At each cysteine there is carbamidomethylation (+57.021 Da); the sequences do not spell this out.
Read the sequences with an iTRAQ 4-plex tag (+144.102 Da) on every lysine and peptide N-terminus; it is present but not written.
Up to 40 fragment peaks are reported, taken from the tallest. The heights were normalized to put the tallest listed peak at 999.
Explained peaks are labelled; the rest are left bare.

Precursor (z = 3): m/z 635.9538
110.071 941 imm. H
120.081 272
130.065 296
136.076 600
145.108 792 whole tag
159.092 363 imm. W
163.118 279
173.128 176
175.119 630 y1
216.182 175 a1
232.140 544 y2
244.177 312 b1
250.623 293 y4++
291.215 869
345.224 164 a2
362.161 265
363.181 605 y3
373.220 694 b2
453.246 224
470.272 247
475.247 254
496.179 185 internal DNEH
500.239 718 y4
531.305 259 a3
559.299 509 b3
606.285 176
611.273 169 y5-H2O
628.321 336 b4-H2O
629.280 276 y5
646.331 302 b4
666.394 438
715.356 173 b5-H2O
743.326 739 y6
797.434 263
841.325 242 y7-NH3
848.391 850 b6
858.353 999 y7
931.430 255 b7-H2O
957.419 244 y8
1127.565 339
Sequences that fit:
1. VEWSSDTVDNEHMGR	0.99
Mods: only the fixed ones | Calculated monoisotopic mass: 1904.8445 Da | Precursor error: -2.6 ppm | Species: Mus musculus | Order not shown by the fragments: S5-D6

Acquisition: The sample was sourced from Mus musculus. Sample details: material: sperm; itraq mix: Cmtm4 knockout and wild type. Peptides were produced with trypsin as the protease. The mass spectrometer used for acquisition was Q Exactive.